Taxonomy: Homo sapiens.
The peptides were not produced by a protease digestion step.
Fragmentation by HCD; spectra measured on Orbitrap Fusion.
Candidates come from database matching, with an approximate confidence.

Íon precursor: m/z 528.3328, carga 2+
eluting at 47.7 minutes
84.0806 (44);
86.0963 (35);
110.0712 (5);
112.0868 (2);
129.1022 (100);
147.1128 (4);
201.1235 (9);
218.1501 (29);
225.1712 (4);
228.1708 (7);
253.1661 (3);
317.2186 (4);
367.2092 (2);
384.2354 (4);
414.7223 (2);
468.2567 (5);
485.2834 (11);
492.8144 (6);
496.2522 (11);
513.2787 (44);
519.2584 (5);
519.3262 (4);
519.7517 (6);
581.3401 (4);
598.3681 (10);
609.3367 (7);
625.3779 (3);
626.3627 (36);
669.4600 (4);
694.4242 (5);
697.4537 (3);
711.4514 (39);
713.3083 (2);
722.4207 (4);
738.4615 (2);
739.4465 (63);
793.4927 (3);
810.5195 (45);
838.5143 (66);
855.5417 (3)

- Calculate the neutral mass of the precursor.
  1054.651 Da. Working: subtract the proton mass 1.00728 from the m/z, then multiply by 2.

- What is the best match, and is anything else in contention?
  RLNELLVKA
Chance of being right: 0.99

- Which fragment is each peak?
  imm K-NH3	84.0806
imm L/I	86.0963
imm R-NH3	112.0868
y2-NH3	201.1235
y2	218.1501
int(VK)	228.1708
b2-NH3	253.1661
y3	317.2186
b3-NH3	367.2092
b3	384.2354
a4	485.2834
b4-NH3	496.2522
b4	513.2787
precursor-H2O^2	519.3262
a5	598.3681
b5-NH3	609.3367
b5	626.3627
a6	711.4514
b6-NH3	722.4207
b6	739.4465
a7	810.5195
b7	838.5143

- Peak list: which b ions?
  b3, b4, b5, b6 and b7.

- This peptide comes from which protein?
  Heat shock protein 75 kDa, mitochondrial (TRAP1, Q12931), residues 692 to 700.